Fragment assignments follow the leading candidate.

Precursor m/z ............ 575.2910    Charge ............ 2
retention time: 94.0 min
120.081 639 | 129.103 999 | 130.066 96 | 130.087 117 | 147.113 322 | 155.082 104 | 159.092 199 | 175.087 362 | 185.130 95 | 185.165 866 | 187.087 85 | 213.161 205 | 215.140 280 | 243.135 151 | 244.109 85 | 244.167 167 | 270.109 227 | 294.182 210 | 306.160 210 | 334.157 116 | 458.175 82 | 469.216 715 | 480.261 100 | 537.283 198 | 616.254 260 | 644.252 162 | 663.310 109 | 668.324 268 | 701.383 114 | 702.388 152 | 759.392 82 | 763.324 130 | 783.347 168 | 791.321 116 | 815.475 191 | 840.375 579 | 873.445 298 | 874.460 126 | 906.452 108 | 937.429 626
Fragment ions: 147.113 (y(1)), 294.182 (y(2)), 480.261 (y(3)), 537.283 (y(4)), 668.324 (y(5)), 783.347 (y(6)), 840.375 (y(7)), 937.429 (y(8)), 469.216 (y(8)++), 213.161 (b(2)), 129.103 (y(1)-H2O), 130.087 (y(1)-NH3), 185.165 (a(2)), 155.082 (int(PG)), 244.109 (int(GW)), 270.109 (int(PGD)), 306.160 (int(WF-CO)), 334.157 (int(WF)), 458.175 (int(PGDMG)), 644.252 (int(PGDMGW)), 120.081 (Imm-F), 159.092 (Imm-W)
Leading candidate: IVPGDMGWFK
Estimated confidence: 99%
Molecular formula: C55H80N12O13S
Precursor mass error: -1.2 ppm
Explained intensity: 71%
Backbone bonds with an ion: 8 of 9
Measured neutral mass: 1148.567 Da
Order not shown by the fragments: I1-V2

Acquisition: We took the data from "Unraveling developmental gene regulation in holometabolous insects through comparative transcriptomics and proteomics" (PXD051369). This sample is of Bombyx mori origin. Conditions of this sample: material: whole animal; time: pupa, day 3 post-pupation; stage: pupa. Digested with trypsin. How were the spectra acquired? On Orbitrap Exploris 480, using HCD.